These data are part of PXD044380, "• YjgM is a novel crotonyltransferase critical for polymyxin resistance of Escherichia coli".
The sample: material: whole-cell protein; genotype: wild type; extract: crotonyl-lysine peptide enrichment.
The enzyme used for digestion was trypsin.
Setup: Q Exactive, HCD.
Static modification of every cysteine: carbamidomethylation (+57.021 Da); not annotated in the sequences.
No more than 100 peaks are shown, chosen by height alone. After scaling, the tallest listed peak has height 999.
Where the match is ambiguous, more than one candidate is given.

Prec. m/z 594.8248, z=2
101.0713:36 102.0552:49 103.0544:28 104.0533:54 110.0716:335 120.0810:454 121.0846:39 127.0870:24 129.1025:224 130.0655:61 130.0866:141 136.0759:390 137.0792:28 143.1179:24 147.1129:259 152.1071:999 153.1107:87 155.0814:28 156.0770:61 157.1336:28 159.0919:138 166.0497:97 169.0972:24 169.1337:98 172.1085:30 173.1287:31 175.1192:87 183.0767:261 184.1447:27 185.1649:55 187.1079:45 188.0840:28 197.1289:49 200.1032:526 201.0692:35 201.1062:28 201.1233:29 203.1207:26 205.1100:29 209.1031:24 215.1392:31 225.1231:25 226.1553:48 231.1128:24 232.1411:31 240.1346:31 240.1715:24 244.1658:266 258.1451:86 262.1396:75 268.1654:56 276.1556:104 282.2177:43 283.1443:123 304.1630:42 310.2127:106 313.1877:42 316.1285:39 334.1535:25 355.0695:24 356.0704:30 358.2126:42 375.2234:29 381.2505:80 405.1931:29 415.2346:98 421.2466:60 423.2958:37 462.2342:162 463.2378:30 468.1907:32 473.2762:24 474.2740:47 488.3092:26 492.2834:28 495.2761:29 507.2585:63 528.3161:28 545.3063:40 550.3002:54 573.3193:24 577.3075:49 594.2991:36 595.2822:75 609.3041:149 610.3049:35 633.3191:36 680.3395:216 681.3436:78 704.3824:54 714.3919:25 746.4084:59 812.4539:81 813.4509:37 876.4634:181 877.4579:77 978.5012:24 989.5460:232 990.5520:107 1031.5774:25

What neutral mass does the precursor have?
It is 1187.635 Da, since (m/z − 1.00728) × 2 gives that value.

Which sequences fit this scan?
- AQLK(cr)AFWEK: near certain

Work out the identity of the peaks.
200.1032 b2 | 120.0810 immonium F | 183.0767 b2-17 | 147.1129 y1 | 989.5460 y7 | 129.1025 y1-18 | 680.3395 y5 | 876.4634 y6 | 462.2342 y3 | 609.3041 y4 | 130.0866 y1-17 | 159.0919 immonium W | 990.5520 y7 iso1 | 276.1556 y2 | 415.2346 internal K(cr)AF | 258.1451 y2-18 | 381.2505 internal LK(cr)A | 681.3436 y5 iso1 | 550.3002 y8-18^2 | 102.0552 immonium E | 313.1877 b3 | 121.0846 immonium F iso1 | 101.0713 immonium Q | 610.3049 y4 iso1 | 172.1085 a2 | 463.2378 y3 iso1 | 405.1931 internal AFW | 495.2761 y7^2 | 528.3161 internal LK(cr)AF | 201.1062 b2 iso1 | 492.2834 b4-17

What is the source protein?
Glutathione synthetase (gshB, P58578), residues 145 to 153.

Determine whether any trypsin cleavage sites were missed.
No.

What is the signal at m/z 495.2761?
The m/z 495.2761 peak is y7^2, meaning the last 7 residues (LKAFWEK), charge 2+.